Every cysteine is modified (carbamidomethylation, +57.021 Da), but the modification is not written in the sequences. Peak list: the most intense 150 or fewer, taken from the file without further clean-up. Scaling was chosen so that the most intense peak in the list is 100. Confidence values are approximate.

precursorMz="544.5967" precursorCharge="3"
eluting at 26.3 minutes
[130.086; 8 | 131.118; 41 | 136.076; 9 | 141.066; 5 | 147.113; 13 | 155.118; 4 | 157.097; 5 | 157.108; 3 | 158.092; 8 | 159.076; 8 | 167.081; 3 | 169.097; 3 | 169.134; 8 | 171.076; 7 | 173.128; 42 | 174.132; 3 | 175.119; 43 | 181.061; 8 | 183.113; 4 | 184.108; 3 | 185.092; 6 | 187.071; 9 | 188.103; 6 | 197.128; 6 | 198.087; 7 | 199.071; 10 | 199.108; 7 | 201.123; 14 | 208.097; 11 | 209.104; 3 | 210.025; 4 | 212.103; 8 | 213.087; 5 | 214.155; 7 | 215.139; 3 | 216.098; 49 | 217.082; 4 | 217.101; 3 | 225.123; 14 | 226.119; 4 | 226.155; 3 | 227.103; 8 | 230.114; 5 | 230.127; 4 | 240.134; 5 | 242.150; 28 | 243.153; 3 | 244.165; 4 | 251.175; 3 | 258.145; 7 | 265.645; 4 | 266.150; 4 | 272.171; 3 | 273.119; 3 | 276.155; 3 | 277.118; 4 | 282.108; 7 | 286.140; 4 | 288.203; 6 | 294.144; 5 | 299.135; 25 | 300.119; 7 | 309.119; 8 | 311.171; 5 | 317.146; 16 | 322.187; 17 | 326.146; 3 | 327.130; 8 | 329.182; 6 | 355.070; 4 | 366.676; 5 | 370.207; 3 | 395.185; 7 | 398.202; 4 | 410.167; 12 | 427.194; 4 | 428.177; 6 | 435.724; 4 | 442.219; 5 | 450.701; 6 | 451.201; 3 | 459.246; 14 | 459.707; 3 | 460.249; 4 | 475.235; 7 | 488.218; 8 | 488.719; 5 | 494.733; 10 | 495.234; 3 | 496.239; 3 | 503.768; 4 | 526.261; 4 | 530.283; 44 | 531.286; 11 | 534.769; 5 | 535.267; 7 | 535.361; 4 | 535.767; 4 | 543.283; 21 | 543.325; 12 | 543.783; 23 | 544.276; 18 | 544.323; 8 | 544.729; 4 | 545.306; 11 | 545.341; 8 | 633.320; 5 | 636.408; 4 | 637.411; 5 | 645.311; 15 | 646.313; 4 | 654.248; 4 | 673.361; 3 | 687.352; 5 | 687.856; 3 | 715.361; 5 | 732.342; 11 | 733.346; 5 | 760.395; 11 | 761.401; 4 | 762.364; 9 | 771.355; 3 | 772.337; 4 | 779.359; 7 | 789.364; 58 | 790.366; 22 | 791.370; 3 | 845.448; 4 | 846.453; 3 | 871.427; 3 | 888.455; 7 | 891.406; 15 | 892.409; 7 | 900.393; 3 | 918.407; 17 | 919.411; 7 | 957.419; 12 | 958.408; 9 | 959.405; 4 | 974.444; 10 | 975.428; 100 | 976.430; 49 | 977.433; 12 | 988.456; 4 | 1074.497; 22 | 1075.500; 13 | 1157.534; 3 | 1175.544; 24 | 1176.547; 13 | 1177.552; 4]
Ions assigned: y1 +R at 175.119; y2 +F at 322.187; y3 +H at 459.246; y3^2 at 230.127; y4 +A at 530.283; y4^2 at 265.645; y5 +D at 645.311; y6 +S at 732.342; y6^2 at 366.676; y7 +G at 789.364; y7^2 at 395.185; y8 +Q(deam) at 918.407; y8^2 at 459.707; y9 +G at 975.428; y9^2 at 488.218; y10 +V at 1074.497; y11 +T at 1175.544; b2 +IQ at 242.150; b3 +S at 329.182; y1-H2O at 157.108; y1-NH3 at 158.092; y3-NH3 at 442.219; y7-H2O at 771.355; y7-NH3 at 772.337; y8-H2O at 900.393; y8-H2O^2 at 450.701; y9-H2O at 957.419; y9-NH3 at 958.408; y11-H2O at 1157.534; b2-NH3 at 225.123; b3-H2O at 311.171; a2 at 214.155; VG internal at 157.097; GQ(deam)-CO internal at 159.076; TV-CO internal at 173.128; TV-H2O internal at 183.113; GQ(deam) internal at 187.071; QS-CO internal at 188.103; QS-H2O internal at 198.087; TV internal at 201.123; AH internal at 209.104; QT-H2O internal at 212.103; QS internal at 216.098; QT internal at 230.114; TVG-H2O internal at 240.134; TVG internal at 258.145; VGQ(deam) internal at 286.140; SQT-H2O internal at 299.135; SQT internal at 317.146; TV-CO internal isotope at 174.132; QS internal isotope at 217.101; b2 isotope at 243.153; y8-H2O^2 isotope at 451.201; y3 isotope at 460.249; y9^2 isotope at 488.719; y4 isotope at 531.286; y5 isotope at 646.313; y6 isotope at 733.346; y7 isotope at 790.366; y7 2nd isotope at 791.370; y8 isotope at 919.411; y9-NH3 isotope at 959.405; y9 isotope at 976.430; y9 2nd isotope at 977.433; y10 isotope at 1075.500; y11 isotope at 1176.547; y11 2nd isotope at 1177.552
Candidate: IQSQTVGQ(deam)GSDAHFR [99%]
Mods: deamidation on Q8
Formula: C68H106N22O25
Theoretical neutral mass: 1630.7699 Da
Precursor error: -1.0 ppm
Organism: Homo sapiens
Neutral mass: 1630.768 Da
Residues the ladder does not order: I1-Q2

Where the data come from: The biological source of the sample is Homo sapiens. Recorded for this sample: clinical group: histologically normal; time: fetal; material: heart; extract: SDS-PAGE gel protein fractionation; method: gel fractionation, LTQ Orbitrap Velos; fraction: 03. Enzymatic digestion was performed using trypsin. Which fragmentation method? HCD.